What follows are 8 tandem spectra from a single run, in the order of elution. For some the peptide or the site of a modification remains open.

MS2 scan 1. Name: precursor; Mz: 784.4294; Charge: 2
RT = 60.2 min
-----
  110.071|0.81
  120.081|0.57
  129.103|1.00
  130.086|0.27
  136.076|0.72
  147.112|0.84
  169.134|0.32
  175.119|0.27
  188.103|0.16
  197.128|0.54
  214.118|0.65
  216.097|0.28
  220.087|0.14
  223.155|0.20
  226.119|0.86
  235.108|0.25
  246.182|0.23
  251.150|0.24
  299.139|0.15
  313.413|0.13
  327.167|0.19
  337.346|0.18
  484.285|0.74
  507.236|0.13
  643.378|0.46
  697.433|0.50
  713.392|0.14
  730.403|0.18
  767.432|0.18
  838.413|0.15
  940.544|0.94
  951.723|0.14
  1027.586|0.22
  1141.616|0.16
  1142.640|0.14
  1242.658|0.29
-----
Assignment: VPQTNSPISPSAAAVK as its M+1 isotope (99%)
Measured neutral mass: 1566.844 Da (M+1 peak)
Fragment ions:
129.103	y_1-H2O
130.086	y_1-NH3
147.112	y_1
169.134	a_2
197.128	b_2
214.118	internal AAA
246.182	y_2
327.167	internal PQT
643.378	y_7
713.392	y_8-NH3
730.403	y_8
940.544	y_10
1027.586	y_11
1141.616	y_12
1242.658	y_13

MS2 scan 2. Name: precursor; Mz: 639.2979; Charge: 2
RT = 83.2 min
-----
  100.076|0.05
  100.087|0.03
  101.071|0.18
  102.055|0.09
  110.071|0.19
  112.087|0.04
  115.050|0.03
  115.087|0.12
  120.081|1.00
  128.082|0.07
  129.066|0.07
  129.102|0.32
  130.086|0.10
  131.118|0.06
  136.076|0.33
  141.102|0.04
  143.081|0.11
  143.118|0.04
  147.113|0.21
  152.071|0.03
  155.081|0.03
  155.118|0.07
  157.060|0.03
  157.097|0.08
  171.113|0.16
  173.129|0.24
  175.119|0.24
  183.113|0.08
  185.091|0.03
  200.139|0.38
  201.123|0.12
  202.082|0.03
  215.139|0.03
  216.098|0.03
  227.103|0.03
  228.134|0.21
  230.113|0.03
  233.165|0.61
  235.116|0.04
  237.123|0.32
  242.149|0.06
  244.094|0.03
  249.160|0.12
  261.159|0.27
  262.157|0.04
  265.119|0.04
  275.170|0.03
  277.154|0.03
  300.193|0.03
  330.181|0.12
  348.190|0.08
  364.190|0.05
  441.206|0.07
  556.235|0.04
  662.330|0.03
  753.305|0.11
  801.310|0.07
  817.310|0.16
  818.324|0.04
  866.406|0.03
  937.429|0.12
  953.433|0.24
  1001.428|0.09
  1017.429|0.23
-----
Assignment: LFSINM[Dioxidation]DYSR (30%)
Measured neutral mass: 1276.581 Da
Fragment ions:
112.087	immonium R-NH3
120.081	immonium F
136.076	immonium Y
175.119	y_1
233.165	a_2
261.159	b_2
330.181	b_3-H2O
348.190	b_3
817.310	y_6
1017.429	y_8

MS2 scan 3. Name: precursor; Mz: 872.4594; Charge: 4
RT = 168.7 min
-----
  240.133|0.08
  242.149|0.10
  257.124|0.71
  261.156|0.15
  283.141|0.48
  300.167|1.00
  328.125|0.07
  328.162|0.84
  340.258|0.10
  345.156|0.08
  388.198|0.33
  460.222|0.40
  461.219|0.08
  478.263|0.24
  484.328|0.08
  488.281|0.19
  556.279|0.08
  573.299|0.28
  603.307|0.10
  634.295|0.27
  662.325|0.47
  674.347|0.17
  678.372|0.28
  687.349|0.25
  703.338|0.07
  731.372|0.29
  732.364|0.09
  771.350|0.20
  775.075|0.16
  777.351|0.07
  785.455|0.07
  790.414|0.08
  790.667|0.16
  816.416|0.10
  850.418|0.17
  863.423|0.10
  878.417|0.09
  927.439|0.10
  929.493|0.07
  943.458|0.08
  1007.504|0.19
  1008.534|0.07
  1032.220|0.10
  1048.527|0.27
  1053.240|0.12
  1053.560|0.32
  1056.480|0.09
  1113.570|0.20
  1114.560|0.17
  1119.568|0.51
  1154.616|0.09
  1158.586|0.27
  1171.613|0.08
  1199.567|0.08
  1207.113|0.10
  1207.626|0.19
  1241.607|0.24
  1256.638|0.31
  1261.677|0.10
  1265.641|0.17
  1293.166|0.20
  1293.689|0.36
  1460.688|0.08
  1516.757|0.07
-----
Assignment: GAAGAPTFNITAAITNKTIVLAM[Oxidation]GKEGVHGGC[Carbamidomethyl]VNK as its M+2 isotope (85%)
Measured neutral mass: 3485.808 Da (M+2 peak)
Fragment ions:
257.124	b_4
261.156	y_2
300.167	a_5
328.162	b_5
573.299	internal PTFNI
634.295	y_6
674.347	internal PTFNIT
771.350	y_7
927.439	y_9
1053.240	y_30+++
1056.480	y_10
1113.570	b_34+++
1119.568	y_33+++
1171.613	y_22++
1207.113	y_23++
1241.607	y_12
1256.638	b_14
1293.166	y_25++

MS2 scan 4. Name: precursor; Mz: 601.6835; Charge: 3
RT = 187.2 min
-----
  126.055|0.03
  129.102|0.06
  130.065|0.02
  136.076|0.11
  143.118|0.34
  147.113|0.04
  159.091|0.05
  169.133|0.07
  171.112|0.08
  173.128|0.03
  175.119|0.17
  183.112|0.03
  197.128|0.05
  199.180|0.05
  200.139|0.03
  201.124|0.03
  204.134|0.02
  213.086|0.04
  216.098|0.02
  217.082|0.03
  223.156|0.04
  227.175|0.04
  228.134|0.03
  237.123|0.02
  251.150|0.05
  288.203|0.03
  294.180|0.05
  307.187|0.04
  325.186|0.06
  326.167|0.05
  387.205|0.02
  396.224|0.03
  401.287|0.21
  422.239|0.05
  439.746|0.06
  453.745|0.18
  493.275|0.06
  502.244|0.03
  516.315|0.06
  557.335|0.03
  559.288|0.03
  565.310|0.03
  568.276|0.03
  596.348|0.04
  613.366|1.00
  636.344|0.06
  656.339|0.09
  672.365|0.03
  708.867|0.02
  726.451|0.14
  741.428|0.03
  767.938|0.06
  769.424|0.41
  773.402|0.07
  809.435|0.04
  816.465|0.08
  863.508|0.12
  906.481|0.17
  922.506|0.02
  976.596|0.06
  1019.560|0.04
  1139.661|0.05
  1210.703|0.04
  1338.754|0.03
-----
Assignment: GLPPVQAYLHIPDIIR as its M+1 isotope (99%)
Measured neutral mass: 1802.029 Da (M+1 peak)
Fragment ions:
136.076	immonium Y
143.118	a_2
169.133	internal PV-CO
171.112	b_2
175.119	y_1
197.128	internal PV
199.180	internal II-CO
200.139	internal VQ-CO
213.086	internal PD
223.156	internal LH-CO
227.175	internal II
228.134	internal VQ
251.150	internal LH
288.203	y_2
294.180	internal PPV
307.187	y_5++
325.186	internal PVQ
396.224	internal PVQA
401.287	y_3
422.239	internal PPVQ
493.275	internal PPVQA
516.315	y_4
559.288	internal PVQAY
596.348	y_5-NH3
613.366	y_5
656.339	internal PPVQAY
726.451	y_6
767.938	y_13++
816.465	y_14++
863.508	y_7
922.506	b_9-NH3
976.596	y_8
1139.661	y_9
1210.703	y_10
1338.754	y_11

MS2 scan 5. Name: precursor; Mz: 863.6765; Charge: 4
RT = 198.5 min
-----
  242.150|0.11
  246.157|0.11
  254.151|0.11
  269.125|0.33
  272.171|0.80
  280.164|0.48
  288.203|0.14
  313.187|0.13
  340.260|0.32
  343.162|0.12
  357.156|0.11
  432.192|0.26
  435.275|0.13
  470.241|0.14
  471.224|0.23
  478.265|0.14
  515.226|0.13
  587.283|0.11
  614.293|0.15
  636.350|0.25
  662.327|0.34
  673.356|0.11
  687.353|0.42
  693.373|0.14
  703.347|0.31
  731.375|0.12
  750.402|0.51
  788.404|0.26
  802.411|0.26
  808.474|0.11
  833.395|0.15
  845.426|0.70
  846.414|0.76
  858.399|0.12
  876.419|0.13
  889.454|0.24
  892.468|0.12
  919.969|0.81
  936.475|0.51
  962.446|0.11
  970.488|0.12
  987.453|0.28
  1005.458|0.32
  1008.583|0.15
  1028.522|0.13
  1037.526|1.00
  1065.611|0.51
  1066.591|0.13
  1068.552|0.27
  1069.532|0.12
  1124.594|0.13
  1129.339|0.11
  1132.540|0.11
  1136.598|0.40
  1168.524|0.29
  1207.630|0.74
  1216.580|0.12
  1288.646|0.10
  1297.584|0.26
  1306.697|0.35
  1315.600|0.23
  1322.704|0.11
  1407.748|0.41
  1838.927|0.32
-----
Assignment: DLGDGTFGLEYFPTVPGNYTVAVTWGGQHVPR as its M+1 isotope (90%)
Measured neutral mass: 3450.677 Da (M+1 peak)
Fragment ions:
254.151	internal VPG
269.125	internal PGN
272.171	y_2
343.162	internal LGDG
636.350	y_5
693.373	y_6
750.402	y_7
858.399	b_9-H2O
876.419	b_9
919.969	y_17++
936.475	y_8
987.453	b_10-H2O
1005.458	b_10
1037.526	y_9
1068.552	y_20++
1136.598	y_10
1168.524	b_11
1207.630	y_11
1297.584	b_12-H2O
1306.697	y_12
1315.600	b_12
1407.748	y_13
1838.927	y_17

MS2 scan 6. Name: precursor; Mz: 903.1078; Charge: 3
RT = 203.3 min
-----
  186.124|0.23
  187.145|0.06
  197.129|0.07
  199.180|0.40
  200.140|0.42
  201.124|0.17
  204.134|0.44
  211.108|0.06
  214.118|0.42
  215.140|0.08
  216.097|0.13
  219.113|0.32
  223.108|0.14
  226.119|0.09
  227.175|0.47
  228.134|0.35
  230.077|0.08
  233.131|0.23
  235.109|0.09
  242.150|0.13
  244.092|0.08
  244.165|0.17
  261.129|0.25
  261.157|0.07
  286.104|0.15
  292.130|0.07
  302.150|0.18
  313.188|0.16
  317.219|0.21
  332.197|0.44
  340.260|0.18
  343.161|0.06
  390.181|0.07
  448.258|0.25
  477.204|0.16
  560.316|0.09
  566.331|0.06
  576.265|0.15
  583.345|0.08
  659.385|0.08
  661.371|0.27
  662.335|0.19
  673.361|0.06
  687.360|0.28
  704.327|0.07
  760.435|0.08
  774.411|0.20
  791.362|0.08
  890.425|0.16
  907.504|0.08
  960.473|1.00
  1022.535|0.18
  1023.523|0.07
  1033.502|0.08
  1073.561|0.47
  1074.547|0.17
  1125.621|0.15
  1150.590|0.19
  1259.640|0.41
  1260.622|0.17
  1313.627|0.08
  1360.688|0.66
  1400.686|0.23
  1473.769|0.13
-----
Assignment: M[Oxidation]ISEVTGGVSDTISYQDFVNVMLGK as its M+1 isotope (99%)
Measured neutral mass: 2706.302 Da (M+1 peak)
Fragment ions:
186.124	y_2-H2O
197.129	b_2-CH4SO
204.134	y_2
214.118	internal GGV
216.097	internal TGG
233.131	a_2
261.129	b_2
313.188	internal VNV
317.219	y_3
448.258	y_4
477.204	b_4
576.265	b_5
661.371	y_6
760.435	y_7
791.362	b_8
890.425	b_9
907.504	y_8
1022.535	y_9
1150.590	y_10
1400.686	y_12

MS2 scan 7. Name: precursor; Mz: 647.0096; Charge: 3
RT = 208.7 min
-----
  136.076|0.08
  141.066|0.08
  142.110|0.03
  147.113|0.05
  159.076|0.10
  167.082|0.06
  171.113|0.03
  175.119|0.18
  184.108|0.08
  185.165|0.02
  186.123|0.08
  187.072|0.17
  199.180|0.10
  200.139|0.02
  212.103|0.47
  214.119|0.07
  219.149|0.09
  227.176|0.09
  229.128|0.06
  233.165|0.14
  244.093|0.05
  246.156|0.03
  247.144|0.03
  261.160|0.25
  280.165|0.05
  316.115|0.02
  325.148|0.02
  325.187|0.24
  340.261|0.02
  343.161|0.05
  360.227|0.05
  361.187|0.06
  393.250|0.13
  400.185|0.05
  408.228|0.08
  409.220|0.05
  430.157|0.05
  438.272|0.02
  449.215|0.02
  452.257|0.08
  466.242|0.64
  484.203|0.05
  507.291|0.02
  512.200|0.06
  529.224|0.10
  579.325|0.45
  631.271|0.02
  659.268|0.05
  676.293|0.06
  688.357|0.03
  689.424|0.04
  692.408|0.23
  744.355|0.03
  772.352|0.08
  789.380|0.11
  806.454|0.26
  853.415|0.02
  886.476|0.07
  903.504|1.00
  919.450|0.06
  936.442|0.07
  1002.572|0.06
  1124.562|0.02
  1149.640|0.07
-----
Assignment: GEENVFLFVPNLIGYAR as its M+1 isotope (99%)
Measured neutral mass: 1938.007 Da (M+1 peak)
Fragment ions:
136.076	immonium Y
159.076	a_2
171.113	internal IG
175.119	y_1
184.108	internal PN-CO
186.123	internal NV-CO
187.072	b_2
199.180	internal LI-CO
212.103	internal PN
214.119	internal NV
219.149	internal VF-CO
227.176	internal LI
229.128	y_2-NH3
233.165	internal FL-CO
244.093	internal EN
246.156	y_2
247.144	internal VF
261.160	internal FL
316.115	b_3
325.187	internal PNL
343.161	internal ENV
360.227	internal VFL
361.187	internal NVF
408.228	internal FLF
409.220	y_3
430.157	b_4
438.272	internal PNLI
449.215	y_4-NH3
452.257	y_8++
466.242	y_4
512.200	b_5-NH3
529.224	b_5
579.325	y_5
659.268	b_6-NH3
676.293	b_6
692.408	y_6
772.352	b_7-NH3
789.380	b_7
806.454	y_7
886.476	y_8-NH3
903.504	y_8
936.442	b_8
1002.572	y_9
1149.640	y_10

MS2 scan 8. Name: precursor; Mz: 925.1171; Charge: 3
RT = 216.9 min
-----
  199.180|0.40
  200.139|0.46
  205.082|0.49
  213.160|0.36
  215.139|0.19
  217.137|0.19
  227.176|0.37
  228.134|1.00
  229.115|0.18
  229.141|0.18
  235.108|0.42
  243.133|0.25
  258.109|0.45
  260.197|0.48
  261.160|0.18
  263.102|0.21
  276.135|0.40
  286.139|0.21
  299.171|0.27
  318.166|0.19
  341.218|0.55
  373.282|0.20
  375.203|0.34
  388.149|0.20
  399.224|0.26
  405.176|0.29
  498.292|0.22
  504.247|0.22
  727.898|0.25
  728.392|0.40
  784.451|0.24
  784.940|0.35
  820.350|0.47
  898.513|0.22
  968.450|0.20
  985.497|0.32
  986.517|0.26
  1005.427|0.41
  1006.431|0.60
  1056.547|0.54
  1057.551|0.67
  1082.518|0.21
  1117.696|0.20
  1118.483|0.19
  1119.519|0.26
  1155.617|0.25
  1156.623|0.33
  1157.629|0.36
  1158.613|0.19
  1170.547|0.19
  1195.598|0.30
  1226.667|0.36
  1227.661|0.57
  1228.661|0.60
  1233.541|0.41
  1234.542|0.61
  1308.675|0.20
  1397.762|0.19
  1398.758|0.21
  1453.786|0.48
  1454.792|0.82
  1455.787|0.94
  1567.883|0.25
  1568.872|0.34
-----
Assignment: VITTTLNYMNQQFHNYILEMLGE as its M+1 isotope (45%); VITTTLNYMNQQFHN[Deamidated]YILEMLGE (5%)
Measured neutral mass: 2772.329 Da (M+1 peak)
Fragment ions (best match):
205.082	y_2
213.160	b_2
318.166	y_3
498.292	b_5-H2O
1170.547	y_19-H2O++

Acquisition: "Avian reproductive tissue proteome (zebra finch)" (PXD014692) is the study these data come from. The sample was sourced from Taeniopygia guttata. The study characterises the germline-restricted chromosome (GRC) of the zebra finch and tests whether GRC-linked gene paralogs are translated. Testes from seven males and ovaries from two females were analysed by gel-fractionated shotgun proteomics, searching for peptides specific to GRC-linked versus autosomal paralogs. Gonads dounced in RIPA buffer, 150 µg protein run on NuPAGE gel, 4 molecular-weight fractions per sample, in-gel trypsin digestion, StageTip desalting; EASY-nLC 1200 C18 215-min gradient, Q Exactive HF Top20 DDA, MaxQuant LFQ. For digestion, trypsin was used. Fragmentation was carried out by HCD.